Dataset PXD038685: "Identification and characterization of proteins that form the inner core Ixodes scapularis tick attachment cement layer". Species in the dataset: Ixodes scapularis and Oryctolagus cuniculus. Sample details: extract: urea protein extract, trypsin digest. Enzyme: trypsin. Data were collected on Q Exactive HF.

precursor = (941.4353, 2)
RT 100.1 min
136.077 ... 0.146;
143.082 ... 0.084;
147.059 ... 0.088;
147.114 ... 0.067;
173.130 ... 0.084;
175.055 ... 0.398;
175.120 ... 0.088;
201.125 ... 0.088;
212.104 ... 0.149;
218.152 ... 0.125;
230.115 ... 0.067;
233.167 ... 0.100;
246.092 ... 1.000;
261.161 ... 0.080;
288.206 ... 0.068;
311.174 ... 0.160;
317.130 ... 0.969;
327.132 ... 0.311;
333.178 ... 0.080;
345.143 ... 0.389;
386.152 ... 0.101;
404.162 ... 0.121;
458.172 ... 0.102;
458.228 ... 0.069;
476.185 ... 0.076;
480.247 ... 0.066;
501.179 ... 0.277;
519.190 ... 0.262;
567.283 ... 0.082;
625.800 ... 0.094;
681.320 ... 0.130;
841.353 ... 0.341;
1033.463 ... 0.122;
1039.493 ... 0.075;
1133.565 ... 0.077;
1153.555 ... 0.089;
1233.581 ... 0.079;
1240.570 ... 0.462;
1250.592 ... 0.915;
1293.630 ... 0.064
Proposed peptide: [+43.0058]-MAASDLPNVVC[+57.0215]NSFDAK
Conf.: fairly confident
Competing matches: none
Elemental formula: C78H124N22O28S2 | Share of listed intensity explained: 75% | Cleavages seen: 14 of 16
Fragment ions: 246.092 b2, 317.130 b3, 1250.592 y11, 175.055 b1, 345.143 internal AASD, 841.353 y7, 501.179 b5-H2O, 519.190 b5, 311.174 internal PNV, 212.104 internal PN, 681.320 y6, 218.152 y2, 404.162 b4, 386.152 b4-H2O, 625.800 y11^2, 201.125 y2-NH3, 147.059 a1, 143.082 internal AA, 567.283 y5, 333.178 y3, 1039.493 y9, 147.114 y1, 230.115 internal AAS, 480.247 y4